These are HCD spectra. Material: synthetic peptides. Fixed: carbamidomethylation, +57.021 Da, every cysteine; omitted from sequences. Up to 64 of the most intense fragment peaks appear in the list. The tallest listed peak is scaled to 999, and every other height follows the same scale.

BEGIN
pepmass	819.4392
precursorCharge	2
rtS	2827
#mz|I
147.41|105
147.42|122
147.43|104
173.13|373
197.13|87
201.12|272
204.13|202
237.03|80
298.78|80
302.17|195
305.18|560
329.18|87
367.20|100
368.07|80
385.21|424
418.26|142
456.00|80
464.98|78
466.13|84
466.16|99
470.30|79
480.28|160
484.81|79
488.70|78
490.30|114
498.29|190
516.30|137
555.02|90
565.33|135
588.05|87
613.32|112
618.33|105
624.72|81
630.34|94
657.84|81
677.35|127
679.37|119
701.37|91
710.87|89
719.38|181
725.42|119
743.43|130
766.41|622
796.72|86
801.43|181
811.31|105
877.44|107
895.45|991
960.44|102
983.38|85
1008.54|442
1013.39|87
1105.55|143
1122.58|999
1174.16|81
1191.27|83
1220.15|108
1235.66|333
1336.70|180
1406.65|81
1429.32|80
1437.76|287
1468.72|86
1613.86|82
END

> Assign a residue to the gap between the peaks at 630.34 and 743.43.
A gap of 113.09 fits leucine or isoleucine (L/I), residue mass 113.08.

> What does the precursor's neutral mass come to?
(m/z − 1.00728) × 2 = 1636.864 Da.

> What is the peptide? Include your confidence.
#1 SITTLNIESNFITGK (confidence 0.99)

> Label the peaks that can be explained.
a2 = 173.13; b2 = 201.12; y2 = 204.13; b3 = 302.17; y3 = 305.18; TLN internal = 329.18; b4-18 = 385.21; y4 = 418.26; b5-18 = 498.29; b5 = 516.30; y5 = 565.33; b6-17 = 613.32; y11^2 = 618.33; b6 = 630.34; y6 = 679.37; y13-17^2 = 710.87; y13^2 = 719.38; b7-18 = 725.42; b7 = 743.43; y7 = 766.41; y8-18 = 877.44; y8 = 895.45; y9 = 1008.54; y10-17 = 1105.55; y10 = 1122.58; y11 = 1235.66; y12 = 1336.70; y13 = 1437.76

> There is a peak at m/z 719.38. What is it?
Identity of m/z 719.38: y13^2 - the last 13 residues (TTLNIESNFITGK), charge 2+.

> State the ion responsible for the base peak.
At m/z 1122.58: y10, corresponding to the last 10 residues (NIESNFITGK), charge 1+.